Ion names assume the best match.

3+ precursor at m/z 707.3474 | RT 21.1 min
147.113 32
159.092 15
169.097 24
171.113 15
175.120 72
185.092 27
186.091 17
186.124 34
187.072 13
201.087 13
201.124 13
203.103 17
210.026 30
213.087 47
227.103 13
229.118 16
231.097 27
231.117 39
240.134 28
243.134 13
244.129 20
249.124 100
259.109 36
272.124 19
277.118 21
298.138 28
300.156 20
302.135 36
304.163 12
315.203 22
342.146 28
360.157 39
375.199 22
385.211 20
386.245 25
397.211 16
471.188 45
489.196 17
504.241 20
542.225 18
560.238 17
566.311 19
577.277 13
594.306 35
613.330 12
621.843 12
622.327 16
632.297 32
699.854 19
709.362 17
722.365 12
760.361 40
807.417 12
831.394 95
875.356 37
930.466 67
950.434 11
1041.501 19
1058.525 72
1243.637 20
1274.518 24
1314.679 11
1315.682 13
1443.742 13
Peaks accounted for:
| m/z | ion |
|---|---|
| 249.124 | a2 |
| 831.394 | y7 |
| 175.120 | y1 |
| 1058.525 | y9 |
| 930.466 | y8 |
| 213.087 | TE-18 internal |
| 760.361 | y6 |
| 360.157 | b3-18 |
| 259.109 | b2-18 |
| 302.135 | TEA internal |
| 632.297 | y5 |
| 231.097 | TE internal |
| 375.199 | y3 |
| 277.118 | b2 |
| 300.156 | EAV internal |
| 1243.637 | y10 |
| 504.241 | y4 |
| 1041.501 | y9-17 |
| 489.196 | b4-18 |
| 560.238 | b5-18 |
| 203.103 | TE-28 internal |
| 229.118 | VE internal |
| 622.327 | y10^2 |
| 171.113 | AV internal |
| 201.087 | EA internal |
| 1315.682 | y11 iso1 |
| 201.124 | VE-28 internal |
| 304.163 | y2 |
| 807.417 | y14^2 |
| 722.365 | y12^2 |
| 1314.679 | y11 |
Best match: EFTEAVEAK(cam)QVAQQEAER [0.90]
Modified residues: carbamidomethylation on K9
Bond coverage: 14 of 17
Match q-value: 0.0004
From protein: Prohibitin 1 (PHB1, P35232)
Position in protein: 178-195
Protein's organism: Homo sapiens
Neutral mass: 2119.020 Da

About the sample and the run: This one is from Homo sapiens. Conditions of this sample: run type: fraction series; strain: 143B osteosarcoma-derived cybrid; genotype: lacking mitochondrial MT-CO1 (Cox1); extract: blue-native gel slice, in-gel tryptic digest; fraction: 37. Protease used: trypsin. The spectra come from Q Exactive, and fragmentation was by HCD.